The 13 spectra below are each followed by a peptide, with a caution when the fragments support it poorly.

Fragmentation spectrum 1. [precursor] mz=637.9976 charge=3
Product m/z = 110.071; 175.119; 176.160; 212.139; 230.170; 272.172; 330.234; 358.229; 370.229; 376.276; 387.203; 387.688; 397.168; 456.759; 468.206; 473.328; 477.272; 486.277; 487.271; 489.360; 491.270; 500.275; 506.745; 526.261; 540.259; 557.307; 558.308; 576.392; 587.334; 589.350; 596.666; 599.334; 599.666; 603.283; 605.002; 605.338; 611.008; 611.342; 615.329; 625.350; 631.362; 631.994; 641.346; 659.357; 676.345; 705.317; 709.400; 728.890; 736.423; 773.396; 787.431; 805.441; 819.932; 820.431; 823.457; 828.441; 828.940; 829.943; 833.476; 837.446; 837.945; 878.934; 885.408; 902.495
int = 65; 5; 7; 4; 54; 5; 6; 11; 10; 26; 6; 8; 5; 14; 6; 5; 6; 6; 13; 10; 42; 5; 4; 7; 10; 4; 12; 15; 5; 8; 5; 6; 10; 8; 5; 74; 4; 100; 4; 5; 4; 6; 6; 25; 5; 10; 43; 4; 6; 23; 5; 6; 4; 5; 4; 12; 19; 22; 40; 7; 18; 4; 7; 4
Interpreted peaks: y1 376.276, y2 489.360, y3 576.392, y4 736.423, y5 833.476, b1 358.229, b2 487.271, b3 558.308, b4 659.357, b6(2+) 456.759, b7(2+) 540.259, y6-H3PO4 902.495, y11-H3PO4(2+) 728.890, b4-H2O 641.346, b7-H3PO4(2+) 491.270, a1 330.234, a4 631.362, precursor-H3PO4(3+) 605.338, precursor-H2O(3+) 631.994, whole tag 230.170
Candidates:
* [+229.1629]-QEATPRS[+79.9663]PC[+57.0215]SLK[+229.1629] (99%)

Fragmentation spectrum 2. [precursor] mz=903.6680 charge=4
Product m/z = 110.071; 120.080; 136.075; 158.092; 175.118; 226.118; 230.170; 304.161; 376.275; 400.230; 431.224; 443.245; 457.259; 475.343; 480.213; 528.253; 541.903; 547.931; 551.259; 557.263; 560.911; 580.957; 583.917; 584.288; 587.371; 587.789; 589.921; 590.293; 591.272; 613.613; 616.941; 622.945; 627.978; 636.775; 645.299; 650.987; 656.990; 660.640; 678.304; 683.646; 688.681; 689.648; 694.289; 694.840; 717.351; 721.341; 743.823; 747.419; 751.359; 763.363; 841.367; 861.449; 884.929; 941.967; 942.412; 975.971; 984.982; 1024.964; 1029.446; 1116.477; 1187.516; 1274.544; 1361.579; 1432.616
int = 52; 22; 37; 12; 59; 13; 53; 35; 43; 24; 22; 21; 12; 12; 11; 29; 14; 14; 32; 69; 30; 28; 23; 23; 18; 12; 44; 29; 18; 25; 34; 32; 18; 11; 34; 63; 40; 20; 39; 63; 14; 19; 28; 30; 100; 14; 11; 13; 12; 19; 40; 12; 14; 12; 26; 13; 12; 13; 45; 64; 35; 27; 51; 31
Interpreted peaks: y1 175.118, y2 304.161, y5 591.272, y6 678.304, y7 841.367, y8 942.412, y9 1029.446, y10 1116.477, y11 1187.516, y12 1274.544, y13 1361.579, y14 1432.616, b6(2+) 480.213, b9(2+) 636.775, b10(2+) 694.289, b11(2+) 743.823, b12(3+) 541.903, b13(3+) 560.911, b14(3+) 589.921, b15(3+) 622.945, b16(3+) 660.640, b17(3+) 689.648, y1-NH3 158.092, b3-H3PO4 443.245, b6-H3PO4(2+) 431.224, b9-H3PO4(2+) 587.789, b10-H3PO4(2+) 645.299, b11-H3PO4(2+) 694.840, b12-H3PO4(2+) 763.363, b15-H3PO4(2+) 884.929, b17-H3PO4(2+) 984.982, b17-H2O(2+) 1024.964, H immonium 110.071, F immonium 120.080, Y immonium 136.075, whole tag 230.170
Candidates:
* [+229.1629]-S[+79.9663]GSFRDPTDDVHGSVLSLASSASSTYSSAEER (75%)
* [+229.1629]-SGS[+79.9663]FRDPTDDVHGSVLSLASSASSTYSSAEER (25%)
These differ only in where the modification sits.

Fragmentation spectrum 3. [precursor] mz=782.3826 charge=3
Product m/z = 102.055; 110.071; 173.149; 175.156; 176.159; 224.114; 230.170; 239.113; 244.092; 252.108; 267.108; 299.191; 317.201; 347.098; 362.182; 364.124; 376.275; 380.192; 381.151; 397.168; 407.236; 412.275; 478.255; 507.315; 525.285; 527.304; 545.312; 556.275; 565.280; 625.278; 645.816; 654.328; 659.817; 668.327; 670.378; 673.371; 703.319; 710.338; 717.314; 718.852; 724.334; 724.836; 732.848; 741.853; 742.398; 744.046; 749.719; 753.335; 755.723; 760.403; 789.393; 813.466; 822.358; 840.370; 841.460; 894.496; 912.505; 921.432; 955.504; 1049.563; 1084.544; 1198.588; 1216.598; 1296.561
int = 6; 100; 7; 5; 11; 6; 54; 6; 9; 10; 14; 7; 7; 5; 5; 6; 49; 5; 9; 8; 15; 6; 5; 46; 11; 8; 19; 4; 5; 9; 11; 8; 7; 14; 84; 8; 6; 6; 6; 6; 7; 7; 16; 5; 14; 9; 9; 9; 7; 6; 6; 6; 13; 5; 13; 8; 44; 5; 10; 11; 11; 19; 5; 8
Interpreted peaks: y1 376.275, y2 507.315, y3 670.378, y5 912.505, y6 1049.563, y6(2+) 525.285, b1 397.168, b3 625.278, b5 753.335, b6 840.370, b10 1296.561, b11(2+) 717.314, y5-H2O 894.496, b2-H3PO4 412.275, b3-H3PO4 527.304, b6-H3PO4 742.398, b6-H2O 822.358, b7-H3PO4 841.460, b7-H2O 921.432, b8-H3PO4 955.504, b9-H3PO4 1084.544, b10-H3PO4 1198.588, b11-H3PO4(2+) 668.327, b12-H3PO4(2+) 732.848, b13-H3PO4(2+) 789.393, precursor-H3PO4(3+) 749.719, internal NH-CO 224.114, internal HE-CO 239.113, internal NE 244.092, internal NH 252.108, internal HE 267.108, internal HEI-H2O 362.182, internal HEI 380.192, internal ENH 381.151, E immonium 102.055, H immonium 110.071, whole tag 230.170
Candidates:
* [+229.1629]-S[+79.9663]LDGASVNENHEIYMK[+229.1629] (98%)
Protein's organism: Rattus norvegicus

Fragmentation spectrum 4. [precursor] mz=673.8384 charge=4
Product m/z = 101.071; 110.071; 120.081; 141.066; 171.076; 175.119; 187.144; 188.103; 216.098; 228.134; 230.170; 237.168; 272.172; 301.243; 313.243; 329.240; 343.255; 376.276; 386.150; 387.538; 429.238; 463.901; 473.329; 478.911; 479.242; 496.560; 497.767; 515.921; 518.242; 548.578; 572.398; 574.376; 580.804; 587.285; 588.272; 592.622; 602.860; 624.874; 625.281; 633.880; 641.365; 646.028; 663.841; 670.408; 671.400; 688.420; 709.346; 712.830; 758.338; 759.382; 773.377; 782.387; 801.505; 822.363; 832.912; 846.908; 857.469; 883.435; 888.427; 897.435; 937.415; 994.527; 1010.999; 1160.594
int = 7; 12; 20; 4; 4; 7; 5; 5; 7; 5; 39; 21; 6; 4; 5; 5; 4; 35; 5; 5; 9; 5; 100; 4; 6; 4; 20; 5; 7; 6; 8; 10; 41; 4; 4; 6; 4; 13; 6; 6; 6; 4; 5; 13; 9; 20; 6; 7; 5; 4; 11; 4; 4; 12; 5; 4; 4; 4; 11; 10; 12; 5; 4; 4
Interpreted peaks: y1 376.276, y2 473.329, y2(2+) 237.168, y3 574.376, y4 688.420, y5 801.505, b1 329.240, b6 857.469, b6(2+) 429.238, b7 994.527, b7(2+) 497.767, b11(2+) 758.338, b12(2+) 822.363, b12(3+) 548.578, y4-H2O 670.408, y4-NH3 671.400, b9-H3PO4 1160.594, b9-H3PO4(2+) 580.804, b11-H3PO4(2+) 709.346, b12-H3PO4(2+) 773.377, b13-H3PO4(2+) 846.908, b14-H3PO4(2+) 897.435, b14-H2O(2+) 937.415, b16-H3PO4(2+) 1010.999, a1 301.243, internal NT-CO 188.103, internal NT 216.098, internal IN 228.134, internal PC[+57.0215]Q 386.150, Q immonium 101.071, H immonium 110.071, F immonium 120.081, whole tag 230.170
Candidates:
* [+229.1629]-VEEGGRHPS[+79.9663]PC[+57.0215]QFTINTPK[+229.1629] (99%)
Protein's organism: Rattus norvegicus

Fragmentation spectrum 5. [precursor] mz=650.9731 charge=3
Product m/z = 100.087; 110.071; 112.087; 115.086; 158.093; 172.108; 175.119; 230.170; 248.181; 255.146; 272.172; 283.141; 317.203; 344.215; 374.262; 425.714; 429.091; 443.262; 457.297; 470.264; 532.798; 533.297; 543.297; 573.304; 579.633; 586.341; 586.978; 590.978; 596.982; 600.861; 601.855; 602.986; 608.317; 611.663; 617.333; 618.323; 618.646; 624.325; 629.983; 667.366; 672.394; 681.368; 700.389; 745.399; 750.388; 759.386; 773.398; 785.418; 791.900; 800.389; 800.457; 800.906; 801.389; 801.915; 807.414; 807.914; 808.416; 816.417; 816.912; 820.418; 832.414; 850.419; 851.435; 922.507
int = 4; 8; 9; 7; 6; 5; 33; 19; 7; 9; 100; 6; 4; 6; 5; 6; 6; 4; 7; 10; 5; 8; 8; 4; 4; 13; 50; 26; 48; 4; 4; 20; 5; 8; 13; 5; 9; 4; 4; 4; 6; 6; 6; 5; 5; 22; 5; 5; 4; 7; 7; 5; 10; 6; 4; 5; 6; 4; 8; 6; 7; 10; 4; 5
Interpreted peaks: y1 175.119, y2 272.172, b2 344.215, b3 457.297, b4 586.341, b5 700.389, y1-NH3 158.093, y2-NH3 255.146, y8-H3PO4 850.419, y8-H3PO4(2+) 425.714, R-NH3 immonium 112.087, whole tag 230.170
Candidates:
* [+229.1629]-GGLENM[+15.9949]RPPNNSS[+79.9663]PR (90%)
* [+229.1629]-GGLENM[+15.9949]RPPNNS[+79.9663]SPR (5%)
These differ only in where the modification sits.
Protein's organism: Rattus norvegicus

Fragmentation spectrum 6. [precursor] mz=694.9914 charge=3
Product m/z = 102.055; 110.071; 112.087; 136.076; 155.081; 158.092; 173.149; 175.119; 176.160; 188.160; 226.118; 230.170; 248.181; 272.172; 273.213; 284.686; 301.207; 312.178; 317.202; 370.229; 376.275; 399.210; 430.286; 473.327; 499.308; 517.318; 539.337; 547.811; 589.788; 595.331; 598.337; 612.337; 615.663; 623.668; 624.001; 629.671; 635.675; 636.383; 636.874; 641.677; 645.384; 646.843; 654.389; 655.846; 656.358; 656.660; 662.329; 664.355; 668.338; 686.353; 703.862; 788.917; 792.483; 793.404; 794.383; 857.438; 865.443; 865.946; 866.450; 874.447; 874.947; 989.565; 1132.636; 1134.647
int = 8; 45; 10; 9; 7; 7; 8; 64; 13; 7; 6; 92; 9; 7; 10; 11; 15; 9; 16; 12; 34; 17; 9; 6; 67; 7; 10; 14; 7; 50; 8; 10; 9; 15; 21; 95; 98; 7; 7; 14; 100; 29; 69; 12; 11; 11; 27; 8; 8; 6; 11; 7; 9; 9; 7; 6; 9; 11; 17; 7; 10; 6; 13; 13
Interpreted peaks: y1 175.119, y2 312.178, y3 399.210, y5 595.331, b1 317.202, b2 430.286, y1-NH3 158.092, y6-H3PO4 664.355, y11-H3PO4(2+) 589.788, b3-H3PO4 499.308, b9-H3PO4(2+) 547.811, b10-H3PO4(2+) 612.337, precursor-H3PO4(3+) 662.329, E immonium 102.055, H immonium 110.071, R-NH3 immonium 112.087, whole tag 230.170
Candidates:
* [+229.1629]-SLS[+79.9663]PLGGRDES[+79.9663]PVSHR (99%)
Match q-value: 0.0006
Protein's organism: Rattus norvegicus

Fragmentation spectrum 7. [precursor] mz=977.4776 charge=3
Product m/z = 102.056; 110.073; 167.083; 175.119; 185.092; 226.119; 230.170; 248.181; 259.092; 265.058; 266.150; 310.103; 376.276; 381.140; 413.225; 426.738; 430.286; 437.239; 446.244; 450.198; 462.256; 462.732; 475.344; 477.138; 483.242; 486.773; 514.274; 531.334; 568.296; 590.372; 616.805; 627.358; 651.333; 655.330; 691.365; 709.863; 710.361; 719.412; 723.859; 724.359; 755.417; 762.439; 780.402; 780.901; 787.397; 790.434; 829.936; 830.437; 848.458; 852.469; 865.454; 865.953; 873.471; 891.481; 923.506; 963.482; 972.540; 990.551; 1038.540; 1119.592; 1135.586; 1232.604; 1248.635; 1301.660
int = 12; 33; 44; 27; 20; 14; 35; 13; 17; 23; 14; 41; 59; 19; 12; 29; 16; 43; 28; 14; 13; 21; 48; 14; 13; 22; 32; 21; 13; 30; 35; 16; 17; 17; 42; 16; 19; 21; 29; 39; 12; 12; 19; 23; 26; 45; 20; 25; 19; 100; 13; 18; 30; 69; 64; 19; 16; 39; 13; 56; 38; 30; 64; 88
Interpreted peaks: y1 175.119, y3 413.225, y4 514.274, y5 627.358, y6 755.417, y7 852.469, y7(2+) 426.738, y8 923.506, y8(2+) 462.256, y9 1038.540, y10 1135.586, y10(2+) 568.296, b2 430.286, b3 531.334, b4 691.365, b5 790.434, b6 891.481, b7 990.551, b8 1119.592, b9 1248.635, y12-H3PO4 1301.660, y12-H3PO4(2+) 651.333, b6-H2O 873.471, b7-H2O 972.540, a5 762.439, internal PS-H2O 167.083, internal PS 185.092, internal PQ 226.119, internal EE 259.092, internal PS[+79.9663] 265.058, internal PS[+79.9663]PD 477.138, E immonium 102.056, H immonium 110.073, whole tag 230.170
Candidates:
* [+229.1629]-TVTC[+57.0215]VTVEEPSVPS[+79.9663]PDAPQITTHR (99%)
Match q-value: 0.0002
Protein's organism: Rattus norvegicus

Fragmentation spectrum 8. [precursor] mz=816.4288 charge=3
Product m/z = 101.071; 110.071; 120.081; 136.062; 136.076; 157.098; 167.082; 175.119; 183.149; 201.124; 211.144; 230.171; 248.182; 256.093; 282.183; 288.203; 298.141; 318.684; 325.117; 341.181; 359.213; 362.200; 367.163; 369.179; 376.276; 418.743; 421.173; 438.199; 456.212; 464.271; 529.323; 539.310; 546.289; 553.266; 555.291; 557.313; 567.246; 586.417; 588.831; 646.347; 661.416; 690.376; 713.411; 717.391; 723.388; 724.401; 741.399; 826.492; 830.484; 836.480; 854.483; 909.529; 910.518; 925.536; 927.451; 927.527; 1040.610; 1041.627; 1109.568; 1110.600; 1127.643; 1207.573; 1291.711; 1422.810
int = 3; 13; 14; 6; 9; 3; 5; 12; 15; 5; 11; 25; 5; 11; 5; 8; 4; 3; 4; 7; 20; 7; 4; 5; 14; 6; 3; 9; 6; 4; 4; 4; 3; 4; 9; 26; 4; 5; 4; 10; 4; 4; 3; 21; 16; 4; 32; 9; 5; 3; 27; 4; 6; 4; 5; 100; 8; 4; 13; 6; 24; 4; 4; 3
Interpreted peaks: y1 175.119, y2 288.203, y5 646.347, y6 717.391, y8 927.527, y8(2+) 464.271, y9 1040.610, y10 1127.643, b1 359.213, b3 557.313, b5 741.399, b6 854.483, b5-H2O 723.388, b6-H2O 836.480, b9-H3PO4 1109.568, a3 529.323, a6 826.492, internal LP-CO 183.149, internal SI 201.124, internal LP 211.144, internal PIA 282.183, Q immonium 101.071, whole tag 230.171
Candidates:
* [+229.1629]-EPTPSIAS[+79.9663]DISLPIATQELR (98%)
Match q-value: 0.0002

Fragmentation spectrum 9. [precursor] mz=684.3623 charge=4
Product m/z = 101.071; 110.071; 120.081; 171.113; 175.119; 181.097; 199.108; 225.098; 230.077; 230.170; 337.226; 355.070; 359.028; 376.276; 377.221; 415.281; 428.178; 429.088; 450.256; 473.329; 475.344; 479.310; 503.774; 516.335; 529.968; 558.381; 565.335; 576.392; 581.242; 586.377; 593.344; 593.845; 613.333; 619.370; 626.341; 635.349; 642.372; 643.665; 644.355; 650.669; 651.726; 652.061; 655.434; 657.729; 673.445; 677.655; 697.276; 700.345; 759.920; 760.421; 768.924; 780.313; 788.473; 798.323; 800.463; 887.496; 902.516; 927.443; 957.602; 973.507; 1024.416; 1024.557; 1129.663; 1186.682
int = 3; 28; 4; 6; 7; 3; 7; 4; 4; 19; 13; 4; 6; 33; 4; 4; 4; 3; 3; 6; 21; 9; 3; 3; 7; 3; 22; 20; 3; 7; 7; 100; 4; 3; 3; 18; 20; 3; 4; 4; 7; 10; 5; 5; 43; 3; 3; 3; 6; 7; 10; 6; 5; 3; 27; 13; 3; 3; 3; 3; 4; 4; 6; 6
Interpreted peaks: y1 376.276, y2 475.344, y3 576.392, y4 673.445, y4(2+) 337.226, y5 788.473, y6 902.516, b3(2+) 415.281, b4(2+) 479.310, b6 1129.663, b6(2+) 565.335, b7 1186.682, b7(2+) 593.845, b8(2+) 642.372, y3-H2O 558.381, y4-H2O 655.434, b11-H3PO4(2+) 768.924, internal PT-CO 171.113, internal PT-H2O 181.097, internal PT 199.108, internal ND 230.077, internal PTND 428.178, Q immonium 101.071, whole tag 230.170
Candidates:
* [+229.1629]-K[+229.1629]EIQGDGPPSS[+79.9663]PTNDPTVK[+229.1629] (75%)
* [+229.1629]-K[+229.1629]EIQGDGPPS[+79.9663]SPTNDPTVK[+229.1629] (20%)
These differ only in where the modification sits.

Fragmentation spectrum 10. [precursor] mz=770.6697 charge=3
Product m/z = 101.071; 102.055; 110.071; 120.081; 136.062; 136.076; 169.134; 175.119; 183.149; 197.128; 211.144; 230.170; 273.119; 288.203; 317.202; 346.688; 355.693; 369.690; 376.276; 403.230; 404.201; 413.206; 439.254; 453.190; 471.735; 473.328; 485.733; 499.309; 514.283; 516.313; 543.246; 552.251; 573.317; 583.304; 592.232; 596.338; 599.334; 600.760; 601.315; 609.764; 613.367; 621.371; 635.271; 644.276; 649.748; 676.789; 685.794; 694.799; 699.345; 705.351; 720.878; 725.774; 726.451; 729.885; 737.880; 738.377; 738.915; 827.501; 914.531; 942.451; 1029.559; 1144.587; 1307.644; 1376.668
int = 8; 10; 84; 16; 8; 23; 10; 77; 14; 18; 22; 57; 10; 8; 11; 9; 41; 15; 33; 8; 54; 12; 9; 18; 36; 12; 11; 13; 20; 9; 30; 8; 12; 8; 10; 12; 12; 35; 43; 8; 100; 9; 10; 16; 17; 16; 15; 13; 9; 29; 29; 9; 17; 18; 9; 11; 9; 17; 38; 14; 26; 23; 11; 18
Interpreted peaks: y1 175.119, y3 403.230, y4 516.313, y5 613.367, y6 726.451, y7 827.501, y8 914.531, y9 1029.559, y10 1144.587, y11 1307.644, b1 317.202, y2-NH3 273.119, y5-NH3 596.338, y12-H3PO4 1376.668, b3-H3PO4 514.283, b4-H3PO4 601.315, b5-H3PO4 738.377, b5-H3PO4(2+) 369.690, b6-H3PO4(2+) 453.190, b8-H3PO4(2+) 592.232, b9-H3PO4(2+) 649.748, internal LP-CO 183.149, internal LP 211.144, internal PLID 439.254, Q immonium 101.071, H immonium 110.071, Y immonium 136.076, whole tag 230.170
Candidates:
* [+229.1629]-SQS[+79.9663]SHS[+79.9663]YDDSTLPLIDR (75%)
* [+229.1629]-SQSS[+79.9663]HS[+79.9663]YDDSTLPLIDR (15%)
* [+229.1629]-S[+79.9663]QSSHS[+79.9663]YDDSTLPLIDR (10%)
These differ only in where the modification sits.
Protein's organism: Rattus norvegicus

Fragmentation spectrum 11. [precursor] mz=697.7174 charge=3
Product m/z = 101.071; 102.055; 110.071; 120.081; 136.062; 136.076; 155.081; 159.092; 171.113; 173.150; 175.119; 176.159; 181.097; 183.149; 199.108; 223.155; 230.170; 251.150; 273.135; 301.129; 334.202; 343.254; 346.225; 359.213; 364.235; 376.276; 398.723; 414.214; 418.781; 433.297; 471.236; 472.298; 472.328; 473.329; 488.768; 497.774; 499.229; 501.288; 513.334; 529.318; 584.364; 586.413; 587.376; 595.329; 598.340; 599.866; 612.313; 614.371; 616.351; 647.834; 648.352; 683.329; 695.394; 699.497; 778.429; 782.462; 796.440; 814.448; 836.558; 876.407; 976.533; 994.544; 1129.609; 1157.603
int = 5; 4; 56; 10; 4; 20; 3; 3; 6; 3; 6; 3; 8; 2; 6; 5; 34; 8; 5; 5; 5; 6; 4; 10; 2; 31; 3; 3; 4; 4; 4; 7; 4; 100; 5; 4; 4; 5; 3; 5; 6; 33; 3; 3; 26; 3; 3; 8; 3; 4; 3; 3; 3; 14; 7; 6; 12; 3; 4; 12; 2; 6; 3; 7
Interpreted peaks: y1 376.276, y2 473.329, y3 586.413, y4 699.497, y5 836.558, y5(2+) 418.781, b1 359.213, b2 472.298, b3 529.318, b4-H3PO4 598.340, b5-H3PO4 695.394, b6-H3PO4 796.440, b6-H2O 876.407, b8-H3PO4 994.544, b9-H3PO4 1157.603, b10-H3PO4(2+) 647.834, internal LG 171.113, internal PT-H2O 181.097, internal PT 199.108, internal HL-CO 223.155, internal HL 251.150, internal YH-CO 273.135, internal YH 301.129, internal HLL 364.235, internal YHL 414.214, internal PTYH 499.229, internal PTYHL 612.313, E immonium 102.055, H immonium 110.071, Y immonium 136.076, whole tag 230.170
Candidates:
* [+229.1629]-ELGS[+79.9663]PTPTYHLLPK[+229.1629] (45%)
* [+229.1629]-ELGSPT[+79.9663]PTYHLLPK[+229.1629] (45%)
* [+229.1629]-ELGSPTPT[+79.9663]YHLLPK[+229.1629] (10%)
These differ only in where the modification sits.
Protein's organism: Rattus norvegicus

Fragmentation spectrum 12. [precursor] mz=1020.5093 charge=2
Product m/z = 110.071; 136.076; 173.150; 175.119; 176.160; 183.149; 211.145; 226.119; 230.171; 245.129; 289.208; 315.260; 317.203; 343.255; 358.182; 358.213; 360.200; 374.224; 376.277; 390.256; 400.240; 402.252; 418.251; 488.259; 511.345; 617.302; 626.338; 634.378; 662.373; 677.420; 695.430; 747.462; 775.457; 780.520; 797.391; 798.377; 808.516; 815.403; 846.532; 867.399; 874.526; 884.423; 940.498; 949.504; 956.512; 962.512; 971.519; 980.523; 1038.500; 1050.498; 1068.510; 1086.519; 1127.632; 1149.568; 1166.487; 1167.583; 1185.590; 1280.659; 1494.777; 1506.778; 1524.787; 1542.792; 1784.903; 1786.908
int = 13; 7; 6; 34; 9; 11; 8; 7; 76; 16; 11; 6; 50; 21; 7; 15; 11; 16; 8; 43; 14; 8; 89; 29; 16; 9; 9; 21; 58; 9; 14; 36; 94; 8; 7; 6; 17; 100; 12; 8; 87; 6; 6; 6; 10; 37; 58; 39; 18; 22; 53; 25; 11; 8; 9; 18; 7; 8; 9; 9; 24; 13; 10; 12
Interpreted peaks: y1 175.119, y3 360.200, y4 488.259, y5 617.302, y7 815.403, y10 1166.487, b1 317.203, b2 418.251, b4 662.373, b5 775.457, b6 874.526, y7-H2O 797.391, y7-NH3 798.377, y8-H3PO4 884.423, y10-H3PO4 1068.510, y11-H3PO4 1167.583, y12-H3PO4 1280.659, y14-H3PO4 1524.787, b2-H2O 400.240, b9-H3PO4 1127.632, a1 289.208, a2 390.256, a4 634.378, a5 747.462, a6 846.532, precursor-H3PO4(2+) 971.519, internal PF 245.129, internal PFI 358.213, whole tag 230.171
Candidates:
* [+229.1629]-STPFIVPSS[+79.9663]PTEQGQR (95%)
Protein's organism: Rattus norvegicus

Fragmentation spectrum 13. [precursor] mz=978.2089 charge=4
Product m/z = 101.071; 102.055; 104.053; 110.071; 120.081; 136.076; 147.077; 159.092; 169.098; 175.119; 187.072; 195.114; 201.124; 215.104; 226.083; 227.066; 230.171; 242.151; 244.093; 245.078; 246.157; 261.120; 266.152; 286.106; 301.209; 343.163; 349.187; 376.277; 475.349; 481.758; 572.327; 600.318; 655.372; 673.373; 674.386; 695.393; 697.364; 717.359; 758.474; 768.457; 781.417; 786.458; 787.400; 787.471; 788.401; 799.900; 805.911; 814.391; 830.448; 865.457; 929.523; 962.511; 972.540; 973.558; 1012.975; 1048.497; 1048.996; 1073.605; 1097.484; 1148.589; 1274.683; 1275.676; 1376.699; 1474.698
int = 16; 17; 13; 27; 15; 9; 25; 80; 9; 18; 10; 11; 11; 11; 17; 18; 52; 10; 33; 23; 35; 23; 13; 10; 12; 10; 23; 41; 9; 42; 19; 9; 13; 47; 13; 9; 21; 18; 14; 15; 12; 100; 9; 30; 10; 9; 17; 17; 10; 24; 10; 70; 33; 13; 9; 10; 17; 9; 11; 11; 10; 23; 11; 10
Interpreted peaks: y1 175.119, y2 246.157, y6 600.318, y7 697.364, y7(2+) 349.187, y9 865.457, y10 962.511, y10(2+) 481.758, y12 1148.589, y14 1376.699, b1 301.209, b6 814.391, b19(2+) 1097.484, b18-H3PO4(2+) 1012.975, b19-H3PO4(2+) 1048.497, internal GEG-H2O 226.083, internal GAL 242.151, internal GEG 244.093, internal PPA 266.152, internal QVD 343.163, Q immonium 101.071, E immonium 102.055, H immonium 110.071, F immonium 120.081, whole tag 230.171, b19-H3PO4(2+) isotope 1048.996
Candidates:
* [+229.1629]-APEGDDFLS[+79.9663]LHADSDGEGALQVDLGEPPAPPAADAR (75%)
* [+229.1629]-APEGDDFLSLHADS[+79.9663]DGEGALQVDLGEPPAPPAADAR (15%)
These differ only in where the modification sits.
Protein's organism: Rattus norvegicus

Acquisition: In terms of species, the sample is from Rattus norvegicus. Protease used: trypsin. Spectra were acquired on LTQ Orbitrap Elite.